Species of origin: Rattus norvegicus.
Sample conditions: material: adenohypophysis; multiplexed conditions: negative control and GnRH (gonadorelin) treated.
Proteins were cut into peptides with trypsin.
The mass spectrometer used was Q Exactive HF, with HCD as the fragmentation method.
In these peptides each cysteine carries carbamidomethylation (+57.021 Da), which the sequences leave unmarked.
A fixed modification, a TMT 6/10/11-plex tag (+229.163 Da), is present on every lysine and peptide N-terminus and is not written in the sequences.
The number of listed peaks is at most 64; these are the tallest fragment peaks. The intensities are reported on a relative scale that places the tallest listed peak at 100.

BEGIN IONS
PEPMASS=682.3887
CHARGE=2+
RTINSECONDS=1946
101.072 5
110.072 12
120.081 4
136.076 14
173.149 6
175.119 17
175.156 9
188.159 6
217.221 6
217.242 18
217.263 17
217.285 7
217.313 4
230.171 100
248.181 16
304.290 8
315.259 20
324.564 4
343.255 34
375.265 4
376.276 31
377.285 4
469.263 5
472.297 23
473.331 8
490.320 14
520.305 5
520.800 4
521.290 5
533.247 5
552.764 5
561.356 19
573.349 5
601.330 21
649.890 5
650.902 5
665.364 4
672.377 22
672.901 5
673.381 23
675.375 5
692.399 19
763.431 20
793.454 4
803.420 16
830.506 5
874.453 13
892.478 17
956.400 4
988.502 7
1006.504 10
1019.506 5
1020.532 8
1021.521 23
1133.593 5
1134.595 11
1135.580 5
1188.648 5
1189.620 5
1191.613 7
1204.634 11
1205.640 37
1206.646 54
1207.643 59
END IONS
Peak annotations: 376.276 y1+ +K, 490.320 y2+ +N, 561.356 y3+ +A, 692.399 y4+ +M, 763.431 y5+ +A, 892.478 y6+ +E, 1021.521 y7+ +E, 343.255 b1+ +L, 472.297 b2+ +E, 672.377 b4+ +EA, 803.420 b5+ +M, 874.453 b6+ +A, 988.502 b7+ +N, 675.375 y4-NH3+, 315.259 a1+, 573.349 a3+, 673.381 p-H2O++, 230.171 tag ion
Top hit: LEEAMANK
Est. probability: 0.99
Close rivals: n/a
Modified residues: only the fixed ones
Chemical formula: C53[13C]8H104N12[15N]2O18S
Calculated mass: 1362.7583 Da
Matched intensity: 47%
Measured neutral mass: 1362.763 Da